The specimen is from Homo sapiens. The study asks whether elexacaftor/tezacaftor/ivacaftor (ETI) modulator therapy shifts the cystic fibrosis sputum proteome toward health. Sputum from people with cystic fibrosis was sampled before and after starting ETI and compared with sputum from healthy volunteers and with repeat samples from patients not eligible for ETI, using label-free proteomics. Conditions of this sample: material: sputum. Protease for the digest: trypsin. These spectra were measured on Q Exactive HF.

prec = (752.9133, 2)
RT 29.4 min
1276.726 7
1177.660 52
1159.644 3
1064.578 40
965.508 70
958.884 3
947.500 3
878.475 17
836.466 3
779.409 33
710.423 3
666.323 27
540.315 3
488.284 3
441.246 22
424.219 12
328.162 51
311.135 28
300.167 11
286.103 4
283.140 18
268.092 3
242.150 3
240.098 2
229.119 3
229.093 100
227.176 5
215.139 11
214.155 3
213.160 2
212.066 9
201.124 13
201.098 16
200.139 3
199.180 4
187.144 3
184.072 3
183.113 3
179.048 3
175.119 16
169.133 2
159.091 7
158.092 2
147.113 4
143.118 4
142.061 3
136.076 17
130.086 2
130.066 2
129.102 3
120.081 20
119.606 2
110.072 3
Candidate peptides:
1. [+57.0215]-NGVLVSVLGTTTMR [40%]
Ions assigned:
175.12	y1
666.32	y6
779.41	y7
878.48	y8
965.51	y9
1064.58	y10
1177.66	y11
1276.73	y12
229.09	b2
328.16	b3
441.25	b4
540.32	b5
158.09	y1-NH3
947.50	y9-H2O
1159.64	y11-H2O
212.07	b2-NH3
311.14	b3-NH3
424.22	b4-NH3
201.10	a2
300.17	a3
213.16	int(VL)